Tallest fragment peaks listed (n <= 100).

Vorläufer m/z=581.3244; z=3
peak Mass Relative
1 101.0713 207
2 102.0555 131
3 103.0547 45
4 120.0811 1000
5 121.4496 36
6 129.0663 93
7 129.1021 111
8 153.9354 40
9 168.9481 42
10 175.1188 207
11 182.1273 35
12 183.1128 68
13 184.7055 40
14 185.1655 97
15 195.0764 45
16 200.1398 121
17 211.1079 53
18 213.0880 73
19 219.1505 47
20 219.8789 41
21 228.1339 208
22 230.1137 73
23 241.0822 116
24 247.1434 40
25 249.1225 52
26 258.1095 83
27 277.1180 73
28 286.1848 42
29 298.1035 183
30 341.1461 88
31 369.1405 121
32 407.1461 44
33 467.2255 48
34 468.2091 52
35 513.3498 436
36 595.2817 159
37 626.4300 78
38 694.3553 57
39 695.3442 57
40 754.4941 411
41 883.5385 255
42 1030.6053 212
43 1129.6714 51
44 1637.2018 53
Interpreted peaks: 101.0713 is a1, 102.0555 is imm(E), 120.0811 is imm(F), 129.0663 is internal GA, 175.1188 is y1, 200.1398 is y3-NH3^2+, 219.1505 is internal VF-CO, 228.1339 is internal VQ, 230.1137 is a2, 241.0822 is b2-NH3, 247.1434 is internal VF, 249.1225 is internal FE-CO, 258.1095 is b2, 277.1180 is internal FE, 286.1848 is y2-NH3, 298.1035 is b3-NH3, 369.1405 is b4-NH3, 467.2255 is b5-H2O, 468.2091 is b5-NH3, 513.3498 is y4, 595.2817 is b6-H2O, 626.4300 is y5, 694.3553 is b7-H2O, 695.3442 is b7-NH3, 754.4941 is y7, 883.5385 is y8, 1030.6053 is y9, 1129.6714 is y10
Sequence: QEGAVQVFEGALPIKR
Confidence in the match: confident, 99%
Molecular formula: C78H128N22O23
Monoisotopic mass: 1740.9523 Da
Error: -0.5 ppm
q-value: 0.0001
Source protein: Polyisoprenoid-binding protein (H16_A3122, Q0K724)
Taxon: Cupriavidus necator
Order taken from the database: Q1-E2, G3-Q6, G10-A11, P13-K15

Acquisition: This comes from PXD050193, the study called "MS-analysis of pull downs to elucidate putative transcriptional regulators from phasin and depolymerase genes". The analysed material came from Cupriavidus necator H16. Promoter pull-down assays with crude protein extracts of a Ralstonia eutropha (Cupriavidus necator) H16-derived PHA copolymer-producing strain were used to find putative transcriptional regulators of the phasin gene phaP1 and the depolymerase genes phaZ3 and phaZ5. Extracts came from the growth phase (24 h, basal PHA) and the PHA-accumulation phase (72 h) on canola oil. Recorded for this sample: strain: Re2058/pCB113 (derived from H16); material: promoter pull-down eluate from crude protein extract; medium: mineral salts medium with canola oil and urea; treatment: promoter DNA pull-down. For digestion, trypsin was used. The instrument in this experiment was Q Exactive HF. Where isotope peaks gave a fragment's charge, it was converted to its singly charged m/z.